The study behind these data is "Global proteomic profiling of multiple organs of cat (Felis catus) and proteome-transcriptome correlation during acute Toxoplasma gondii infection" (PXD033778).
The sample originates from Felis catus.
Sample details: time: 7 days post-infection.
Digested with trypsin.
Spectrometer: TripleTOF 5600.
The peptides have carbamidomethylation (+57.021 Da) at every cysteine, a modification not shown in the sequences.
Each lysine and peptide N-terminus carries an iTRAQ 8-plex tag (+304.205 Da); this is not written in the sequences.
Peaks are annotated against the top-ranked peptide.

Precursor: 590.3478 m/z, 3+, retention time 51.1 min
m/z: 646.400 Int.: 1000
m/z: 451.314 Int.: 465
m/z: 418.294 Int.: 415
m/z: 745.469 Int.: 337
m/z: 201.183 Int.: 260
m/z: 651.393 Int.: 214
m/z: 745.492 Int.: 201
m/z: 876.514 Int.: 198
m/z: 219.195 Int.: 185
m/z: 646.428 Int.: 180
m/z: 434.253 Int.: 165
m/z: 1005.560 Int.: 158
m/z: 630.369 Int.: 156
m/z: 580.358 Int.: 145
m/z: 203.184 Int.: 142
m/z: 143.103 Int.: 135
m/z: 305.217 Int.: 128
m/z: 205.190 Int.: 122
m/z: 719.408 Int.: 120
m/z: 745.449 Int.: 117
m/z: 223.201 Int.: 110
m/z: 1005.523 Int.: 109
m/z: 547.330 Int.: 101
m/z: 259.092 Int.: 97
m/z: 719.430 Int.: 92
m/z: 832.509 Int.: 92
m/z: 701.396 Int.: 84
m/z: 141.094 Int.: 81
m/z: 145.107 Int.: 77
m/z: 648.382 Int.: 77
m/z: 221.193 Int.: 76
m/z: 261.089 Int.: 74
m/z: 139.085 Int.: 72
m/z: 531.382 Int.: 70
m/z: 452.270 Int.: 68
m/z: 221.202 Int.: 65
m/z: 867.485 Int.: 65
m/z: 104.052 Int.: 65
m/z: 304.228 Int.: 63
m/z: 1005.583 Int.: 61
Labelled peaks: 451.31 -> y1 +K, 580.36 -> y2 +E, 651.39 -> y3 +A, 418.29 -> b1 +L, 531.38 -> b2 +L, 646.40 -> b3 +D, 745.47 -> b4 +V, 876.51 -> b5 +M, 1005.56 -> b6 +E, 261.09 -> internal ME, 104.05 -> immonium M
Leading candidate: LLDVMELAEK (99%)
Modified residues: only the fixed ones
Monoisotopic mass: 1768.0266 Da
Precursor mass error: -2.8 ppm
Matched intensity: 49%
Bond coverage: 9 of 9
Taxon: Felis catus
Order taken from the database: none